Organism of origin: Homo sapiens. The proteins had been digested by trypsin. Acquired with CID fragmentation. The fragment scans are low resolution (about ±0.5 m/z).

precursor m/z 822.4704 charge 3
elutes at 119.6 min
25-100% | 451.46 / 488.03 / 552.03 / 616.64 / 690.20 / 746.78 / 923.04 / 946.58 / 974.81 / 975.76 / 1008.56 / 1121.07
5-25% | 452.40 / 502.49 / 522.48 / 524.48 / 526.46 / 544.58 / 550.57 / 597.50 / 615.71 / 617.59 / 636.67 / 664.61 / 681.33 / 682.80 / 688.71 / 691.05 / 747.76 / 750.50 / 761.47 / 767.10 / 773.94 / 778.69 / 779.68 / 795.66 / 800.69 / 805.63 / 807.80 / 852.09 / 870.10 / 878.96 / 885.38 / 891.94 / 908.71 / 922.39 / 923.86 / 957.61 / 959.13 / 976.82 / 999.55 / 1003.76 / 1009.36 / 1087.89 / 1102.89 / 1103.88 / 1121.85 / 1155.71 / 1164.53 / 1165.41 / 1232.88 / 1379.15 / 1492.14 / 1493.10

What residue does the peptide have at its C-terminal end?
K, that is, lysine.

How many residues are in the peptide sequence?
Peptide length = 17 residues.

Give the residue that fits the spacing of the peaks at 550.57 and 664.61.
The gap comes to 114.04. The residue that fits is asparagine (N), residue mass 114.04.

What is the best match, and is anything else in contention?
{"[TMTpro]-VNGLEEGVEFLPVNNVK[TMTpro]": "99%"}

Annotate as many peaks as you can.
451.46,y1
452.40,y1 iso1
488.03,y6++
502.49,b7++
544.58,y7++
550.57,y2
552.03,b8++
616.64,b9++
664.61,y3
682.80,y9++
688.71,b4
690.20,b10++
746.78,b11++
778.69,y4
800.69,b5-NH3
974.81,y6
975.76,y6 iso1
1003.76,b7
1087.89,y7
1102.89,b8
1103.88,b8 iso1

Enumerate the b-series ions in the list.
b4, b7, b8, b9, b10 and b11.